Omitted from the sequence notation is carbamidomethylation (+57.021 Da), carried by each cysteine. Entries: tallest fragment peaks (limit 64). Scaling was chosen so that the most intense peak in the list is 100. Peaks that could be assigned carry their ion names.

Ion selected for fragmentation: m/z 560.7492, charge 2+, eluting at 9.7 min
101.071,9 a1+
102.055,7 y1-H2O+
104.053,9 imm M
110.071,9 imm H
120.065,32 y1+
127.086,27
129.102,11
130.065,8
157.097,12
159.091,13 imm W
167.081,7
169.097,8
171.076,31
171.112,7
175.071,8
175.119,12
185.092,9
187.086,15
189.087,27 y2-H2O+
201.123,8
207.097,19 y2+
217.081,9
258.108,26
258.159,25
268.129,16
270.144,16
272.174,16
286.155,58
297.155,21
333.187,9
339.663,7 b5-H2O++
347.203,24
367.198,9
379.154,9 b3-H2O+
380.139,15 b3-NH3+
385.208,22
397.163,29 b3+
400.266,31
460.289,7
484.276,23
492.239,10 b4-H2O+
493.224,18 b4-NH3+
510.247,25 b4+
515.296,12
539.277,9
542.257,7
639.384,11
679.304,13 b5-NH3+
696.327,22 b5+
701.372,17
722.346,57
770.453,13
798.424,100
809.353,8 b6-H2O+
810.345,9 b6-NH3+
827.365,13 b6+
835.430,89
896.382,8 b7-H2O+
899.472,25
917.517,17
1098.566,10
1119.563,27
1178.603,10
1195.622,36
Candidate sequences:
  QMHIWMSST (confidence 99%)
Modified residues: none
Chemical formula: C48H73N13O14S2
Monoisotopic mass: 1119.4841 Da
Precursor error: -0.3 ppm

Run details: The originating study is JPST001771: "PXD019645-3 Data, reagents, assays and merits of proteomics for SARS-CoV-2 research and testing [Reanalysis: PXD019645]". Experimental condition: material: cells. Proteins were cut into peptides with trypsin. Run on Orbitrap Fusion Lumos.